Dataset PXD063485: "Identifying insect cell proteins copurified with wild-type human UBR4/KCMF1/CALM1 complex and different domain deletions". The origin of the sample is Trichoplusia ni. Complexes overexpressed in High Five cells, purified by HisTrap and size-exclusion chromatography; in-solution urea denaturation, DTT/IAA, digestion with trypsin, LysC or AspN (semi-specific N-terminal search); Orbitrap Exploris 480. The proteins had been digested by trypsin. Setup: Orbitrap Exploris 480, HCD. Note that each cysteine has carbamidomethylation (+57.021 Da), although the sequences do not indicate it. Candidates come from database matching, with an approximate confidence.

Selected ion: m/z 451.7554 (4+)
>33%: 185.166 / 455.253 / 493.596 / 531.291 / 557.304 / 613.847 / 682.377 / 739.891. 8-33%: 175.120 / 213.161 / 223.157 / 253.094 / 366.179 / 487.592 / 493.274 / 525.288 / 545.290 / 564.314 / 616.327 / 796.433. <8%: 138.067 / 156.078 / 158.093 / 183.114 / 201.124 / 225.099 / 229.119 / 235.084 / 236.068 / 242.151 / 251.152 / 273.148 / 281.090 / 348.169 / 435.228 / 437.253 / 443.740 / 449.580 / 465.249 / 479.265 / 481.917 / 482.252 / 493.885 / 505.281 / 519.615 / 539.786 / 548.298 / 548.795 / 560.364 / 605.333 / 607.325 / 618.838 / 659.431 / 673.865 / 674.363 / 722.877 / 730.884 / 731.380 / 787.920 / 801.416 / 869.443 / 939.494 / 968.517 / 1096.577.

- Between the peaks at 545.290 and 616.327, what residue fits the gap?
  The residue mass of alanine (A) is 71.037, which matches the gap of 71.037.

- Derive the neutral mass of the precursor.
  Evaluating 4 × (m/z − 1.00728) gives 1802.992 Da.

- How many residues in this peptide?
  The peptide is 15 residues long.

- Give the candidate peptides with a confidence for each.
  LVIDHIQVNRAPCLR
Reliability: high, 99%

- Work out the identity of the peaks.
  [(613.847, "y(10)^2"), (185.166, "a(2)"), (557.304, "y(9)^2"), (739.891, "y(12)^2"), (455.253, "y(11)^3"), (682.377, "y(11)^2"), (531.291, "y(13)^3"), (493.596, "y(12)^3"), (366.179, "IDH internal"), (253.094, "DH internal"), (493.274, "y(8)^2"), (564.314, "y(14)^3"), (213.161, "b(2)"), (545.290, "y(4)"), (175.120, "y(1)"), (796.433, "y(13)^2"), (223.157, "HI-CO internal"), (616.327, "y(5)"), (548.795, "y(9)-NH3^2"), (443.740, "y(7)^2"), (731.380, "y(12)-NH3^2"), (251.152, "HI internal"), (225.099, "DH-CO internal"), (201.124, "ID-CO internal"), (869.443, "y(7)-NH3"), (229.119, "ID internal"), (730.884, "y(12)-H2O^2"), (674.363, "y(11)-NH3^2 13C"), (673.865, "y(11)-NH3^2"), (968.517, "y(8)-NH3"), (465.249, "VIDH internal"), (1096.577, "y(9)-NH3"), (479.265, "IDHI internal"), (605.333, "y(10)-NH3^2"), (787.920, "y(13)-NH3^2"), (158.093, "y(1)-NH3"), (242.151, "IQ internal"), (435.228, "y(7)-NH3^2"), (273.148, "y(4)^2")]